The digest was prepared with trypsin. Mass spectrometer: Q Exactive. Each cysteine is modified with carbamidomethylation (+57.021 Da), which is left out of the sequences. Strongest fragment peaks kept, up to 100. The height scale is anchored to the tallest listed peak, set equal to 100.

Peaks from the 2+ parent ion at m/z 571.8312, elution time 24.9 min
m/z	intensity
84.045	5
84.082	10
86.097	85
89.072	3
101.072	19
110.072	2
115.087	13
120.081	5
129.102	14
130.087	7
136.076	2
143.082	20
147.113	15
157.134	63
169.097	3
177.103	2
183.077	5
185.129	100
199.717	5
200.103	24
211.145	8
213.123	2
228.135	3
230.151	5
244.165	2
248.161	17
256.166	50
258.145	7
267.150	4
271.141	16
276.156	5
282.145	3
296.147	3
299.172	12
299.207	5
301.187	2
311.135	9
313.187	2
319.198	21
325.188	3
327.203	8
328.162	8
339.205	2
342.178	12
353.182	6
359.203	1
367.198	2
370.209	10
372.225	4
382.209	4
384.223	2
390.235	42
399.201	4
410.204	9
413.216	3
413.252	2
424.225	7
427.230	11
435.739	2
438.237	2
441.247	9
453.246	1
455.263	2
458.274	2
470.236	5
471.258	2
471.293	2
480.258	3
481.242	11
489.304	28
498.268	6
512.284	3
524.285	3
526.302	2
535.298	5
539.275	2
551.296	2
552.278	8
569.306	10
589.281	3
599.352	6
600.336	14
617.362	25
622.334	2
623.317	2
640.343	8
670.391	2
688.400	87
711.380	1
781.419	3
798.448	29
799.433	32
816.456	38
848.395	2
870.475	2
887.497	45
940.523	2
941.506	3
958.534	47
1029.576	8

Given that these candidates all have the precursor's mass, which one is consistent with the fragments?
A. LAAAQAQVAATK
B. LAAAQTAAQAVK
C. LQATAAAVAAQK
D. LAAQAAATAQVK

A; LAAAQAQVAATK. b and y ions that find a matching peak: 16 for A, 10 for B, 3 for C and 11 for D.

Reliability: 0.99
Annotation: 185.13 is b2, 688.40 is y7, 86.10 is imm L/I, 157.13 is a2, 256.17 is b3, 958.53 is y10, 887.50 is y9, 390.24 is y4, 816.46 is y8, 799.43 is y8-NH3, 798.45 is y8-H2O, 489.30 is y5, 617.36 is y6, 200.10 is AQ internal, 319.20 is y3, 143.08 is AA internal, 101.07 is imm Q, 248.16 is y2, 271.14 is AAQ internal, 147.11 is y1, 600.34 is y6-NH3, 129.10 is y1-H2O, 115.09 is AA-CO internal, 342.18 is AAAQ internal, 299.17 is AQV internal, 427.23 is QAQV internal, 84.08 is imm K-NH3, 370.21 is AQVA internal, 328.16 is QAQ internal, 1029.58 is y11, 327.20 is b4, 130.09 is y1-NH3, 599.35 is y6-H2O, 230.15 is y2-H2O, 299.21 is a4, 84.05 is imm Q-NH3, 399.20 is AQAQ internal, 372.23 is y4-H2O, 941.51 is y10-NH3, 228.14 is QV internal, 870.48 is y9-NH3, 301.19 is y3-H2O, 471.26 is y10-NH3^2+, 670.39 is y7-H2O, 526.30 is b6, 438.24 is b5-NH3, 940.52 is y10-H2O, 455.26 is b5, 435.74 is y9-NH3^2+, 471.29 is y5-H2O